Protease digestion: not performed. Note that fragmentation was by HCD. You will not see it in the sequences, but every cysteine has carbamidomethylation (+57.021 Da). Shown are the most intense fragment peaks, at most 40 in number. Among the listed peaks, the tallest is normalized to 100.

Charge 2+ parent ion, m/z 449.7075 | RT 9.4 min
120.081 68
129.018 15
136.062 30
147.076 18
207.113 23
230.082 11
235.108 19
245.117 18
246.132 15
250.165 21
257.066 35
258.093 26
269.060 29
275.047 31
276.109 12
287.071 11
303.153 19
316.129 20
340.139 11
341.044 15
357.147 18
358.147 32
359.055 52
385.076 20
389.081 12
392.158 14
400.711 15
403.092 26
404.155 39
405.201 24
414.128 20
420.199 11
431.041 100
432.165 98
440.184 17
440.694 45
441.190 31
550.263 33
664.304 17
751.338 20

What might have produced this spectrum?
* FSNPAHPE [almost certain, 98%]

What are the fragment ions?
  120.08 immonium F
  440.69 parent-18(2+)
  550.26 y5
  441.19 parent-17(2+)
  207.11 a2
  235.11 b2
  245.12 y2
  664.30 y6
  420.20 internal-NPAH

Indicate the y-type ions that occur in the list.
y2, y5 and y6.

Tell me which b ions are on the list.
b2.